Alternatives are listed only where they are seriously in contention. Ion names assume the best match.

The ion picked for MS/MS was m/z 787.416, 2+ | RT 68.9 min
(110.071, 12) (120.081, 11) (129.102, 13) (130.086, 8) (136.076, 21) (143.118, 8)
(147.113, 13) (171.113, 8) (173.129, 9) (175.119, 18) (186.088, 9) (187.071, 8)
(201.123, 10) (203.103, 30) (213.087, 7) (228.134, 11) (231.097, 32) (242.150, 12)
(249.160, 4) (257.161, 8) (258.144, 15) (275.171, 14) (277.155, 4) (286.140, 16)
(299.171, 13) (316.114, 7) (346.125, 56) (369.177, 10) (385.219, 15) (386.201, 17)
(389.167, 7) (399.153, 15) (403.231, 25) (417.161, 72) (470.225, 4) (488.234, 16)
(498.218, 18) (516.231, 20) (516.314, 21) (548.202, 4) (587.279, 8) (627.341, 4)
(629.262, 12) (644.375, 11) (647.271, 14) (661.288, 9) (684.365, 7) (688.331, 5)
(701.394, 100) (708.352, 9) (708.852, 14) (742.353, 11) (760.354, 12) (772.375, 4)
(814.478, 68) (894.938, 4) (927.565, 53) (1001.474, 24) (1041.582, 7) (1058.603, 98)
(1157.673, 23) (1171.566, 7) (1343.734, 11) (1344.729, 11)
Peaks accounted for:
y1: 147.113
y2: 275.171
y3: 403.231
y4: 516.314
y5: 644.375
y6: 701.394
y7: 814.478
y8: 927.565
y9: 1058.603
y10: 1157.673
y12: 1343.734
b2: 231.097
b3: 346.125
b4: 417.161
b5: 516.231
b6: 647.271
b7: 760.354
y1-H2O: 129.102
y1-NH3: 130.086
y2-H2O: 257.161
y2-NH3: 258.144
y3-H2O: 385.219
y3-NH3: 386.201
y5-NH3: 627.341
y6-NH3: 684.365
y9-NH3: 1041.582
b2-H2O: 213.087
b4-H2O: 399.153
b5-H2O: 498.218
b6-H2O: 629.262
a2: 203.103
a4: 389.167
a5: 488.234
int(AV-CO): 143.118
int(AV): 171.113
int(GQ): 186.088
int(DA): 187.071
int(QI): 242.150
int(DAV): 286.140
int(IGQ): 299.171
int(EDA): 316.114
y12 13C: 1344.729
Candidates, best first:
1) TEDAVMLIGQIQQK | 99%
Modifications: none; Intensity explained: 81%; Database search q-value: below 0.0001; Source protein: Ancillary SecYEG translocon subunit/Cell division coordinator CpoB TPR domain-containing protein (Pden_2425, A1B4R8); Location: 194-207; Taxon: Paracoccus denitrificans; Observed mass: 1572.817 Da; Residues whose order the peaks leave open: T1-E2

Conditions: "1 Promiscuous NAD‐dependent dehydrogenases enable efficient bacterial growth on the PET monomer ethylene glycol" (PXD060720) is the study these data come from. The sample is from Paracoccus denitrificans SD1. Recorded for this sample: material: cells. Proteolytic enzyme: trypsin. The peptide ions were fragmented by HCD; the mass spectrometer was Orbitrap Exploris 480.